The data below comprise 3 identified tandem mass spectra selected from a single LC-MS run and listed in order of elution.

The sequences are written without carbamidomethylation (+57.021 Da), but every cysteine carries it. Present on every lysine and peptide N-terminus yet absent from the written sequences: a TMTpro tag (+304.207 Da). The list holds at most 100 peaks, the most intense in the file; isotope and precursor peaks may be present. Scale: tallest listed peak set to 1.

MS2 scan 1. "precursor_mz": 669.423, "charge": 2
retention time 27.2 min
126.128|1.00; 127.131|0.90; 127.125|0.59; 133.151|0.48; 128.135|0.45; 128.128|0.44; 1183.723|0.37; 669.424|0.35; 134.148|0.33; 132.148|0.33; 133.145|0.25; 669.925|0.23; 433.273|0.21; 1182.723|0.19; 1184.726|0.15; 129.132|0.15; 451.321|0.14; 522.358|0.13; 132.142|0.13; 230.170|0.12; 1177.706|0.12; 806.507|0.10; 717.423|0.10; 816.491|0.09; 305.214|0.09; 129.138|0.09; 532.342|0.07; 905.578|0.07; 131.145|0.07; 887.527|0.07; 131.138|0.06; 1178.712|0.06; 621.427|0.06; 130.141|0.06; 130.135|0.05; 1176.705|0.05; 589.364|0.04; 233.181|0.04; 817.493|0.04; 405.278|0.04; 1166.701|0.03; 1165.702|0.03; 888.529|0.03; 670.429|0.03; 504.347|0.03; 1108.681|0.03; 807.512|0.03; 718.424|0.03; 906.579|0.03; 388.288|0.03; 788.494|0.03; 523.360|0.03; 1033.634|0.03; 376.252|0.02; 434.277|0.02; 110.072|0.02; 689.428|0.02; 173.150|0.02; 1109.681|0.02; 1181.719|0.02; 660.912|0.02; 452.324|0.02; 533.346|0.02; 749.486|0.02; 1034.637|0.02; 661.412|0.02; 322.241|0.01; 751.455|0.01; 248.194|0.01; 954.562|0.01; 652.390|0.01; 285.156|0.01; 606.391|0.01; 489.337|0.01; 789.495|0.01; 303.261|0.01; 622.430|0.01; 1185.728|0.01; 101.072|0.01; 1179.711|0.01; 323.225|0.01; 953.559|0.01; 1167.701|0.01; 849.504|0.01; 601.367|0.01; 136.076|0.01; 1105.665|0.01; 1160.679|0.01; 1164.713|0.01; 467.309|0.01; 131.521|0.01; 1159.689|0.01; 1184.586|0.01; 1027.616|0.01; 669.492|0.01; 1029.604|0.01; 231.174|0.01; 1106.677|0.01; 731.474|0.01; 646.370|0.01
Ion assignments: {"451.321": "y1", "522.358": "y2", "621.427": "y3", "749.486": "y4", "806.507": "y5", "905.578": "y6", "433.273": "b1", "532.342": "b2", "589.364": "b3", "717.423": "b4", "816.491": "b5", "887.527": "b6", "731.474": "y4-H2O", "405.278": "a1", "504.347": "a2", "689.428": "a4", "788.494": "a5", "660.912": "parent-NH3(2+)", "669.424": "parent(2+)", "285.156": "internal-VGQ", "101.072": "immonium Q", "305.214": "tag ion", "126.128": "reporter", "127.125": "reporter", "127.131": "reporter", "128.128": "reporter", "128.135": "reporter", "129.132": "reporter", "129.138": "reporter", "130.135": "reporter", "130.141": "reporter", "131.138": "reporter", "131.145": "reporter", "132.142": "reporter", "132.148": "reporter", "133.145": "reporter", "133.151": "reporter", "134.148": "reporter", "434.277": "b1 isotope", "452.324": "y1 isotope", "523.360": "y2 isotope", "533.346": "b2 isotope", "622.430": "y3 isotope", "661.412": "parent-NH3(2+) isotope", "669.925": "parent(2+) isotope", "670.429": "parent(2+) 2nd isotope", "718.424": "b4 isotope", "789.495": "a5 isotope", "807.512": "y5 isotope", "817.493": "b5 isotope", "888.529": "b6 isotope", "906.579": "y6 isotope"}
Proposed peptides:
- QVGQVAK (99%)

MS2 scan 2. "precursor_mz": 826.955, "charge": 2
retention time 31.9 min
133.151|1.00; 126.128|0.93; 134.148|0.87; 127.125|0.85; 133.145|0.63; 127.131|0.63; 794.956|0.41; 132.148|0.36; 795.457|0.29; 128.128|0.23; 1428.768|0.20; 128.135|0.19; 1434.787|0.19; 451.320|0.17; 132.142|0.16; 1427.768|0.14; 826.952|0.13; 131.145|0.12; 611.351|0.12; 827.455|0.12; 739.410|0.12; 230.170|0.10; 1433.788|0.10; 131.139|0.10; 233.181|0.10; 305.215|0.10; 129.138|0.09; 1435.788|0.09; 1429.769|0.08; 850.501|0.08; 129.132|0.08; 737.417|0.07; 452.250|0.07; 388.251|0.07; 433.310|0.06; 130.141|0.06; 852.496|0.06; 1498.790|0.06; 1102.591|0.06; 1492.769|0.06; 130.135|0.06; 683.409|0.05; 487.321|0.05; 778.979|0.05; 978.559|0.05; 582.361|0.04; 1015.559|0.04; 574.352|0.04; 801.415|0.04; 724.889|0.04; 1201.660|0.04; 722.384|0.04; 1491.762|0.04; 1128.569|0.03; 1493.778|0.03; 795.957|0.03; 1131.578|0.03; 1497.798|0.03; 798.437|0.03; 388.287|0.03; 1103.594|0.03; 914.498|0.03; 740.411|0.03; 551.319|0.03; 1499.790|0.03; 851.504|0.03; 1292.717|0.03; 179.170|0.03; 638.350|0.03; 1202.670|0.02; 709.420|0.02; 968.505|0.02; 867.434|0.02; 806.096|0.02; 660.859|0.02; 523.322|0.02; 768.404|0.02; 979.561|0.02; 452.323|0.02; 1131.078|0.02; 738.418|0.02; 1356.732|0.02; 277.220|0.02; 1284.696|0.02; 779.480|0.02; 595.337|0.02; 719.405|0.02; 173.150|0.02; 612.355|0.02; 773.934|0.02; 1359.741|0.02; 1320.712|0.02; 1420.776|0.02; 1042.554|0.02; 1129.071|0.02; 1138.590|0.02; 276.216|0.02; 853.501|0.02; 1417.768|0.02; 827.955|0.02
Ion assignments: {"451.320": "y1", "611.351": "y2", "739.410": "y3", "852.496": "y4", "1015.559": "y5", "1102.591": "y6", "1201.660": "y7", "452.250": "b1", "551.319": "b2", "638.350": "b3", "801.415": "b4", "914.498": "b5", "1042.554": "b6", "433.310": "y1-H2O", "722.384": "y3-NH3", "487.321": "b2-CH4SO", "574.352": "b3-CH4SO", "737.417": "b4-CH4SO", "850.501": "b5-CH4SO", "978.559": "b6-CH4SO", "1138.590": "b7-CH4SO", "523.322": "a2", "794.956": "parent-CH4SO(2+)", "826.952": "parent(2+)", "305.215": "tag ion", "126.128": "reporter", "127.125": "reporter", "127.131": "reporter", "128.128": "reporter", "128.135": "reporter", "129.132": "reporter", "129.138": "reporter", "130.135": "reporter", "130.141": "reporter", "131.139": "reporter", "131.145": "reporter", "132.142": "reporter", "132.148": "reporter", "133.145": "reporter", "133.151": "reporter", "134.148": "reporter", "452.323": "y1 isotope", "612.355": "y2 isotope", "738.418": "b4-CH4SO isotope", "740.411": "y3 isotope", "795.457": "parent-CH4SO(2+) isotope", "795.957": "parent-CH4SO(2+) 2nd isotope", "827.455": "parent(2+) isotope", "827.955": "parent(2+) 2nd isotope", "851.504": "b5-CH4SO isotope", "853.501": "y4 isotope", "979.561": "b6-CH4SO isotope", "1103.594": "y6 isotope", "1202.670": "y7 isotope"}
Proposed peptides:
- M(+15.99)VSYIQCK (99%)

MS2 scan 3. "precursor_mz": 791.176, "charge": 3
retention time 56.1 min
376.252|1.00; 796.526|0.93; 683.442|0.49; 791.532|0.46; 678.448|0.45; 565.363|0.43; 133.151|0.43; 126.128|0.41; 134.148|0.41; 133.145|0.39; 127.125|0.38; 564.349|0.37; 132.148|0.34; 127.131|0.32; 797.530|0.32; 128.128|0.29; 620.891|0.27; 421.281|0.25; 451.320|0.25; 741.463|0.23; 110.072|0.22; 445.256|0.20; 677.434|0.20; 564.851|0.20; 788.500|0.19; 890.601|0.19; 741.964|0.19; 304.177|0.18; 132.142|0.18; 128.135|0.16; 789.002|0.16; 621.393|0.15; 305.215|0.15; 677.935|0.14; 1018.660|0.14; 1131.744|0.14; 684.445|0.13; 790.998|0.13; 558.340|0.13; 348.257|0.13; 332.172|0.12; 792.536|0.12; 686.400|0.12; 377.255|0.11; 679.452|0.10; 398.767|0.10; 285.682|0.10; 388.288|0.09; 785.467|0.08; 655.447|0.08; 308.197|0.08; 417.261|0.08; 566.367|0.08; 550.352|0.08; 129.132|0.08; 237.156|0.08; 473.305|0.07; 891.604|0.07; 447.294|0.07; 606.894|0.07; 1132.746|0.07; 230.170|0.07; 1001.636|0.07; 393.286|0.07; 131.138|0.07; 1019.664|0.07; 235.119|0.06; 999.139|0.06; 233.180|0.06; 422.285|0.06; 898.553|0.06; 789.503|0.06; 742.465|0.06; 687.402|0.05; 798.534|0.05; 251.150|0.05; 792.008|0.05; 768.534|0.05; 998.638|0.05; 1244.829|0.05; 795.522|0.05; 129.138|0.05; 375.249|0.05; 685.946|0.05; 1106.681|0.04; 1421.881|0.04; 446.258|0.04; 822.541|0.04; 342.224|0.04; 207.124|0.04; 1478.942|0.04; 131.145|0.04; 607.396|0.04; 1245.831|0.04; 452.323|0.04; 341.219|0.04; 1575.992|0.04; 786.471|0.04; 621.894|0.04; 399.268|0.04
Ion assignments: {"451.320": "y1", "565.363": "y2", "678.448": "y3", "890.601": "y5", "1018.660": "y6", "1131.744": "y7", "1244.829": "y8", "1478.942": "y10", "1575.992": "y11", "788.500": "y11(2+)", "998.638": "y15(2+)", "376.252": "b1", "473.305": "b2", "683.442": "b4", "796.526": "b5", "564.349": "b8(2+)", "620.891": "b9(2+)", "677.434": "b10(2+)", "741.463": "b11(2+)", "1001.636": "y6-NH3", "348.257": "a1", "655.447": "a4", "768.534": "a5", "207.124": "internal-PH-CO", "235.119": "internal-PH", "251.150": "internal-HL", "308.197": "internal-PPI", "332.172": "internal-PPH", "341.219": "internal-LQV", "421.281": "internal-PPIL", "445.256": "internal-LPPH", "558.340": "internal-PPHLL", "686.400": "internal-PPHLLQ", "110.072": "immonium H", "305.215": "tag ion", "126.128": "reporter", "127.125": "reporter", "127.131": "reporter", "128.128": "reporter", "128.135": "reporter", "129.132": "reporter", "129.138": "reporter", "131.138": "reporter", "131.145": "reporter", "132.142": "reporter", "132.148": "reporter", "133.145": "reporter", "133.151": "reporter", "134.148": "reporter", "377.255": "b1 isotope", "422.285": "internal-PPIL isotope", "446.258": "internal-LPPH isotope", "452.323": "y1 isotope", "564.851": "b8(2+) isotope", "566.367": "y2 isotope", "621.393": "b9(2+) isotope", "621.894": "b9(2+) 2nd isotope", "677.935": "b10(2+) isotope", "679.452": "y3 isotope", "684.445": "b4 isotope", "687.402": "internal-PPHLLQ isotope", "741.964": "b11(2+) isotope", "742.465": "b11(2+) 2nd isotope", "789.002": "y11(2+) isotope", "789.503": "y11(2+) 2nd isotope", "797.530": "b5 isotope", "798.534": "b5 2nd isotope", "891.604": "y5 isotope", "999.139": "y15(2+) isotope", "1019.664": "y6 isotope", "1132.746": "y7 isotope", "1245.831": "y8 isotope"}
Proposed peptides:
- APPILPPHLLQVILNK (99%)

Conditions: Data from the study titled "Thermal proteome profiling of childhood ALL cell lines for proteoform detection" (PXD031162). The sample was prepared from Homo sapiens. Cells heated 3 min at 8 temperatures (41–63 °C), freeze-thaw lysis, soluble fraction digested with Lys-C/trypsin, TMTpro 16-plex labeled (two cell lines per set), HiRIEF fractionation (pI 3-10), nanoLC C18 on Q Exactive HF, DDA top5 HCD. The sample: material: cells; health: childhood B cell precursor acute lymphoblastic leukemia; extract: soluble protein after heat treatment; fraction: 56. Proteins were digested with trypsin. Spectra from Q Exactive HF, fragmentation method HCD.